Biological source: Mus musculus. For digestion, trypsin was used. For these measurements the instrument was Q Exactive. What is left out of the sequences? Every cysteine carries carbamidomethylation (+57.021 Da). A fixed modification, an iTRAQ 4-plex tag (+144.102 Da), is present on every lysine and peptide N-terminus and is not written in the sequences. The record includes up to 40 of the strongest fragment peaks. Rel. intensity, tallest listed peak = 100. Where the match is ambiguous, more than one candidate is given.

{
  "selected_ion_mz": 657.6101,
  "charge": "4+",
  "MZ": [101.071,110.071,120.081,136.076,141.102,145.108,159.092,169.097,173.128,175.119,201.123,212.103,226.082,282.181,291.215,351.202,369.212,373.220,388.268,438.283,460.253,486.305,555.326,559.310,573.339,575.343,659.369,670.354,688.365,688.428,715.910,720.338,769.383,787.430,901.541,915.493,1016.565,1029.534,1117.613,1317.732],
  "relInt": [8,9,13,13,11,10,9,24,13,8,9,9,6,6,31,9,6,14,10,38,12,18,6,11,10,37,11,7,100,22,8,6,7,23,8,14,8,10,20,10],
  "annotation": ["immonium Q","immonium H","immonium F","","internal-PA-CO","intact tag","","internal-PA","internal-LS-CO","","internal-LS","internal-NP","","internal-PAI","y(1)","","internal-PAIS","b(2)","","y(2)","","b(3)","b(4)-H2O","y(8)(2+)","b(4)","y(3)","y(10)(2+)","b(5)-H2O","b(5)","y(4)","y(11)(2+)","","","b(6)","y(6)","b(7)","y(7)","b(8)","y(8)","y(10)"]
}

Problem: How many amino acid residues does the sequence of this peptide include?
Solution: The peptide is 21 residues long.

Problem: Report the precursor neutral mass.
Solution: 2626.411 Da [(m/z − 1.00728) × 4].

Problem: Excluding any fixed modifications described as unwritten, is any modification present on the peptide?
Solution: None to report.

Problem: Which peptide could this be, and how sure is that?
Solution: VELSDVQNPAISITDNVLHFK
Estimated confidence: almost certain, 99%

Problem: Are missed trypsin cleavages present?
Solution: There are none.

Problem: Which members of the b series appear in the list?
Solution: b2, b3, b4, b5, b6, b7 and b8.

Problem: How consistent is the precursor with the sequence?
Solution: We calculate m/z 657.6125, so the error is -3.7 ppm.

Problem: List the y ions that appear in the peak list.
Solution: y1, y2, y3, y4, y6, y7, y8, y10 and y11.